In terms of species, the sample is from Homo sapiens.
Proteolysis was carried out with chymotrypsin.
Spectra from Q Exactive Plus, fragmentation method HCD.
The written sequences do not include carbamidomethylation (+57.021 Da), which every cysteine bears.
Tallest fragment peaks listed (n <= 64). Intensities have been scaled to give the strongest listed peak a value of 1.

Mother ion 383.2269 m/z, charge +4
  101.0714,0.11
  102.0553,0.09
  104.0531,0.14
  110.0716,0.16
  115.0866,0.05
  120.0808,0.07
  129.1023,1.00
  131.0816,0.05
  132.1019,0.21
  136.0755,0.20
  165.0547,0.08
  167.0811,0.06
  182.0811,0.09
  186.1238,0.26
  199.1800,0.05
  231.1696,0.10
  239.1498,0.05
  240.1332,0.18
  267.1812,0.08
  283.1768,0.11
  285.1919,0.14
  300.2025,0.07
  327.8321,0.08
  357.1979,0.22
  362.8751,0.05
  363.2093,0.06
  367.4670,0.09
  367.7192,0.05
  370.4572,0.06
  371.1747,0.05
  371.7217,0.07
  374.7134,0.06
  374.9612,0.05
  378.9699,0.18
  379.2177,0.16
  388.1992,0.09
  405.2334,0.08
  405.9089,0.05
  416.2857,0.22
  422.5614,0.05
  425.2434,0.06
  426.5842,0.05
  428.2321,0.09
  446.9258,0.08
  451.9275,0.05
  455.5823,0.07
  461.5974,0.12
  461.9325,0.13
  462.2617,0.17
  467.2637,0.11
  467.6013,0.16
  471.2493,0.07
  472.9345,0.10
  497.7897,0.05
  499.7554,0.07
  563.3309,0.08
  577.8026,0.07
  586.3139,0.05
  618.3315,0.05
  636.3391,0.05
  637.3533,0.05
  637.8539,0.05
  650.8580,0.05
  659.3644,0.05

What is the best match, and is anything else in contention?
KQMQEKKNVGKVL
P(correct): 0.99

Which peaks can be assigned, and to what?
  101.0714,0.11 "imm. Q"
  102.0553,0.09 "imm. E"
  104.0531,0.14 "imm. M"
  110.0716,0.16 "?"
  115.0866,0.05 "?"
  120.0808,0.07 "b2-H2O²⁺"
  129.1023,1.00 "?"
  131.0816,0.05 "?"
  132.1019,0.21 "y1"
  136.0755,0.20 "?"
  165.0547,0.08 "?"
  167.0811,0.06 "?"
  182.0811,0.09 "?"
  186.1238,0.26 "?"
  199.1800,0.05 "?"
  231.1696,0.10 "y2"
  239.1498,0.05 "b2-H2O"
  240.1332,0.18 "b2-NH3"
  267.1812,0.08 "?"
  283.1768,0.11 "?"
  285.1919,0.14 "int. VGK"
  300.2025,0.07 "?"
  327.8321,0.08 "?"
  357.1979,0.22 "?"
  362.8751,0.05 "?"
  363.2093,0.06 "?"
  367.4670,0.09 "?"
  367.7192,0.05 "?"
  370.4572,0.06 "?"
  371.1747,0.05 "b3-NH3"
  371.7217,0.07 "?"
  374.7134,0.06 "?"
  374.9612,0.05 "?"
  378.9699,0.18 "parent-NH3⁴⁺"
  379.2177,0.16 "parent-NH3⁴⁺+i"
  388.1992,0.09 "b3"
  405.2334,0.08 "?"
  405.9089,0.05 "?"
  416.2857,0.22 "y4"
  422.5614,0.05 "?"
  425.2434,0.06 "y11³⁺"
  426.5842,0.05 "?"
  428.2321,0.09 "?"
  446.9258,0.08 "?"
  451.9275,0.05 "?"
  455.5823,0.07 "?"
  461.5974,0.12 "?"
  461.9325,0.13 "?"
  462.2617,0.17 "?"
  467.2637,0.11 "?"
  467.6013,0.16 "?"
  471.2493,0.07 "?"
  472.9345,0.10 "?"
  497.7897,0.05 "?"
  499.7554,0.07 "b8-NH3²⁺"
  563.3309,0.08 "y10-NH3²⁺"
  577.8026,0.07 "b10-NH3²⁺"
  586.3139,0.05 "b10²⁺"
  618.3315,0.05 "?"
  636.3391,0.05 "?"
  637.3533,0.05 "?"
  637.8539,0.05 "?"
  650.8580,0.05 "?"
  659.3644,0.05 "?"

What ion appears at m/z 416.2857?
m/z 416.2857 corresponds to y4, i.e. the last 4 residues (GKVL), charge 1+.

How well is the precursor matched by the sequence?
Referenced to the computed m/z of 383.2263, the error is +1.7 ppm.

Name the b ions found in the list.
b3 and b10.